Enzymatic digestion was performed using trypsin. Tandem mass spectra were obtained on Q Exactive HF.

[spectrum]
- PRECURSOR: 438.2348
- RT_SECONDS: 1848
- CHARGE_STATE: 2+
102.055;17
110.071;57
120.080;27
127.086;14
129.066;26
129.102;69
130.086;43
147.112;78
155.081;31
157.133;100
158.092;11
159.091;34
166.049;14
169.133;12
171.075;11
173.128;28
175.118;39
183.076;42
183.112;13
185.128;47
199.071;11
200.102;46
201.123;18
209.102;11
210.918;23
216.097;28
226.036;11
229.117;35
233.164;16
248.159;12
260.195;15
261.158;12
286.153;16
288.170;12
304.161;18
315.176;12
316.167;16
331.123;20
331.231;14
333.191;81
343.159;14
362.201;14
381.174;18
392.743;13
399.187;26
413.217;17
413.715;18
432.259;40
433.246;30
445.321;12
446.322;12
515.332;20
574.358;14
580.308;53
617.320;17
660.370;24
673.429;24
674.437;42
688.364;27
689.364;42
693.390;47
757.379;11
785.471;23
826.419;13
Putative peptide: TNDIVWK (prob. 99%)
Mods: none
Explained intensity: 27%
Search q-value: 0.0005
Marked peaks: 333.191 (y2) | 147.112 (y1) | 129.102 (y1-H2O) | 130.086 (y1-NH3) | 432.259 (y3) | 159.091 (Imm-W) | 216.097 (b2) | 660.370 (y5) | 331.123 (b3) | 316.167 (y2-NH3) | 343.159 (NDI internal) | 199.071 (b2-NH3) | 757.379 (y6-NH3)